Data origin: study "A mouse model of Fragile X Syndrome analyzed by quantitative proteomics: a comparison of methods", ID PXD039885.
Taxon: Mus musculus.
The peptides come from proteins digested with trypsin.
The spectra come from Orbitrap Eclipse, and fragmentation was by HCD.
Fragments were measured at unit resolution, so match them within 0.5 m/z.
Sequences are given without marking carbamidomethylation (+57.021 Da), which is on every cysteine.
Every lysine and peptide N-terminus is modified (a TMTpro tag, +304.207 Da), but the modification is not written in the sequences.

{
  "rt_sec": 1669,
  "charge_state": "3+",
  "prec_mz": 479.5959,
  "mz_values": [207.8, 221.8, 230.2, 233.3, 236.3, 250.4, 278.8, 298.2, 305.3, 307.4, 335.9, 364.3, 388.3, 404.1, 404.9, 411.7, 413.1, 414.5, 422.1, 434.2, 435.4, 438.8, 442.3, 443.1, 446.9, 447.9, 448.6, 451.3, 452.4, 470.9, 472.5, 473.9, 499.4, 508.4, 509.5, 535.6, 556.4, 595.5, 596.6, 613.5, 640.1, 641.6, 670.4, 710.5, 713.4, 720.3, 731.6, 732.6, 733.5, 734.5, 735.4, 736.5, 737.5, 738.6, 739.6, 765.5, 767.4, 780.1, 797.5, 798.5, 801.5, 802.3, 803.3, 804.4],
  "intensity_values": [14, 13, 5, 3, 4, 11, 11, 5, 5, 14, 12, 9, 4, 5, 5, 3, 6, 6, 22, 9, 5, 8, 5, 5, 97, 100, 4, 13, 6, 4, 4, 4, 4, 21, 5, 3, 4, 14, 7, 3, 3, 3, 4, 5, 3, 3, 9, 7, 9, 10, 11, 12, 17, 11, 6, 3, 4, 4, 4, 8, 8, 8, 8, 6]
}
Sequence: HGGGGGDSGK
Certainty: confident
Other contenders: none
Elemental formula: C47[13C]14H99N15[15N]4O20
Calculated monoisotopic mass: 1435.7665 Da
Error: -0.4 ppm
Backbone bonds with an ion: 9 of 9
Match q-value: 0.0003
Protein: Voltage-gated potassium channel KCNC3 (Kcnc3, Q63959)
Position in protein: 82-91
Taxon: Mus musculus
Observed mass: 1435.766 Da
Order taken from the database: none
Peak annotations:
221.8 b1++
250.4 b2++
278.8 b3++
307.4 b4++
335.9 b5++
364.3 b6++
422.1 b7++
442.3 b1+
451.3 y1+
499.4 b2+
508.4 y2+
509.5 y2+ iso1
556.4 b3+
595.5 y3+
596.6 y3+ iso1
670.4 b5+
710.5 y4+
767.4 y5+